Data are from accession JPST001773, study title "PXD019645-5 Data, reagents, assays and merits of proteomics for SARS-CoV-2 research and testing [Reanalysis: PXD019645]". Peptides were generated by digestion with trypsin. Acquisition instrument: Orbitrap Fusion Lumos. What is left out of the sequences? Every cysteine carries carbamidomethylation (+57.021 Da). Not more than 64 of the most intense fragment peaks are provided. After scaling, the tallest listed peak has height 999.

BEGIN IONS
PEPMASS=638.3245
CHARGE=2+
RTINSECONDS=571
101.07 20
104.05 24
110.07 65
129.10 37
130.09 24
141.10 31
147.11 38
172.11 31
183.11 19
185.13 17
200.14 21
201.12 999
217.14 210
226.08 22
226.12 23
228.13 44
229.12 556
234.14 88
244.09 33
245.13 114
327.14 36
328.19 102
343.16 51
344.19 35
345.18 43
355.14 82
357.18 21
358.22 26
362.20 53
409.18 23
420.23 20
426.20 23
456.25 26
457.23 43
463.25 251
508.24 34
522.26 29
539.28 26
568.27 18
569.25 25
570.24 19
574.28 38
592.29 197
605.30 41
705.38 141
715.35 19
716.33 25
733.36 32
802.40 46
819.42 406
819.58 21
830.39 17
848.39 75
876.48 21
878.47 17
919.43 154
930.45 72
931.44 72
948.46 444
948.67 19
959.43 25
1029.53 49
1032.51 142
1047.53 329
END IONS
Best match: DIVENLETQSK (confidence 99%)
Calculated monoisotopic mass: 1274.6354 Da
Explained intensity: 74%
Bond coverage: 9 of 10
Order not shown by the fragments: D1-I2
What each peak is: 201.12 [a2], 229.12 [b2], 948.46 [y8], 819.42 [y7], 1047.53 [y9], 463.25 [y4], 592.29 [y5], 705.38 [y6], 328.19 [b3], 234.14 [y2], 930.45 [y8-H2O], 931.44 [y8-NH3], 362.20 [y3], 343.16 [internal VEN], 1029.53 [y9-H2O], 802.40 [y7-NH3], 228.13 [internal NL], 345.18 [y3-NH3], 457.23 [b4], 574.28 [y5-H2O], 147.11 [y1], 129.10 [y1-H2O], 344.19 [y3-H2O], 244.09 [internal EN], 456.25 [internal IVEN], 130.09 [y1-NH3], 226.08 [internal EN-H2O], 357.18 [internal ENL], 200.14 [internal NL-CO], 101.07 [imm. Q]